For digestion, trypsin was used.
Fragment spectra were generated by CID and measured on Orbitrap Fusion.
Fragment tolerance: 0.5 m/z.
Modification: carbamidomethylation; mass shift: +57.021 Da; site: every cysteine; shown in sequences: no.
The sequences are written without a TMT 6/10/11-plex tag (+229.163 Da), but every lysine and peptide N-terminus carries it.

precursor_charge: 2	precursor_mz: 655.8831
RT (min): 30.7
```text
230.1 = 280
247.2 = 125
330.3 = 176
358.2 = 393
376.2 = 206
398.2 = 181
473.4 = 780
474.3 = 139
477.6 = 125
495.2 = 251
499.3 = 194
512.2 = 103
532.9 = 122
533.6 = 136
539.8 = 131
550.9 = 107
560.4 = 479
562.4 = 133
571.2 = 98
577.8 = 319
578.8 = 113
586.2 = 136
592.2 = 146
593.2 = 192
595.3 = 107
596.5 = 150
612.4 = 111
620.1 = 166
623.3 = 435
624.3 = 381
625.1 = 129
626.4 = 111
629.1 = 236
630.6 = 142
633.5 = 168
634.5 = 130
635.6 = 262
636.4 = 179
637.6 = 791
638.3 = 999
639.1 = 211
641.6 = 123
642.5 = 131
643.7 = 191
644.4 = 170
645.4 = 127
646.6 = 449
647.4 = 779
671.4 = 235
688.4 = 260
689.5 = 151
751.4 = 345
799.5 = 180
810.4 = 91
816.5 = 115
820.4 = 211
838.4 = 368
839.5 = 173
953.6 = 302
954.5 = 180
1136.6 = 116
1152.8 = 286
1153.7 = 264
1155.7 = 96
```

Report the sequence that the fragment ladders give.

Neutral mass 1309.752 Da (precursor m/z 655.8831, 2+).

In the y series, reading runs from the C-terminus and begins at water plus a proton (19.018):
y1 376.2: +357.2 = K(+229.16)
y2 473.4: +97.2 = P
y3 560.4: +87.0 = S
y4 688.4: +128.0 = Q
y5 816.5: +128.1 = Q
y6 953.6: +137.1 = H
Interval from the last y ion to the full peptide (MH+): 357.2 = Q with the terminal +229.16

b-ion ladder, read starting at the N-terminus, from a single proton (1.007):
b1 358.2: +357.2 = Q with the terminal +229.16
b2 495.2: +137.0 = H
b3 623.3: +128.1 = Q
b4 751.4: +128.1 = Q
b5 838.4: +87.0 = S
Spacing between the final b ion and MH+ minus water: 454.3 = possibly K(+229.16) + P

Peptide matched to the spectrum: QHQQSPK, computed mass 1309.751 Da.

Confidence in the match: confident, 99%
Peak assignments: b1 (358.2) | y1 (376.2) | y2 (473.4) | y2 iso1 (474.3) | b2 (495.2) | y3 (560.4) | a3 (595.3) | b3 (623.3) | p-H2O^2 (646.6) | y4-NH3 (671.4) | y4 (688.4) | y4 iso1 (689.5) | b4 (751.4) | a5 (810.4) | y5 (816.5) | b5-H2O (820.4) | b5 (838.4) | b5 iso1 (839.5) | y6 (953.6) | y6 iso1 (954.5)